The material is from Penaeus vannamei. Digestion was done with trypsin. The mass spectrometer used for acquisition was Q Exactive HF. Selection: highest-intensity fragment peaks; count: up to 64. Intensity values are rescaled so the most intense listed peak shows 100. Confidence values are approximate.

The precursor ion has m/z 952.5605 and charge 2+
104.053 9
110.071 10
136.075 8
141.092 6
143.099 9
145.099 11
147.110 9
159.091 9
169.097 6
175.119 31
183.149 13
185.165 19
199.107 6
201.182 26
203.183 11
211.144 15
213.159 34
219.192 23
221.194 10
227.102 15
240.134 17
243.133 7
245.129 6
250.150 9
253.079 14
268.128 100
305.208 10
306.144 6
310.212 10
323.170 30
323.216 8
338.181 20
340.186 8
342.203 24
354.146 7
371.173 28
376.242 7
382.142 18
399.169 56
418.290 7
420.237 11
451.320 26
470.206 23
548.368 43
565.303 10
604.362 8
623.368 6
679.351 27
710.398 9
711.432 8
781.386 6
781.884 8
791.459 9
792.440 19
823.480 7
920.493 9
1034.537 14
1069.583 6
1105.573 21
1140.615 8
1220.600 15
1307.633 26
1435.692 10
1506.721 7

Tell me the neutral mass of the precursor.
M = (m/z − 1.00728) × 2 = 1903.106 Da.

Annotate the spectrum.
{"451.320": "y1 +K(+304.21)", "548.368": "y2 +P", "711.432": "y3 +Y", "1069.583": "y6 +TEQ", "1140.615": "y7 +A", "213.159": "b2 +VL", "342.203": "b3 +E", "185.165": "a2", "136.075": "imm. Y"}

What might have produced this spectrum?
VLELPIVATEQYPK(+304.21) [firm, 99%]

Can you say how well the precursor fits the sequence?
Theoretical m/z = 952.5559, thus error = +4.8 ppm.

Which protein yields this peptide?
Isochorismatase domain-containing protein 1 (C7M84_021126, A0A423SAB7), residues 53 to 66.

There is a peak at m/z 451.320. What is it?
Assignment for m/z 451.320: y1, i.e. the last residue (K), charge 1+.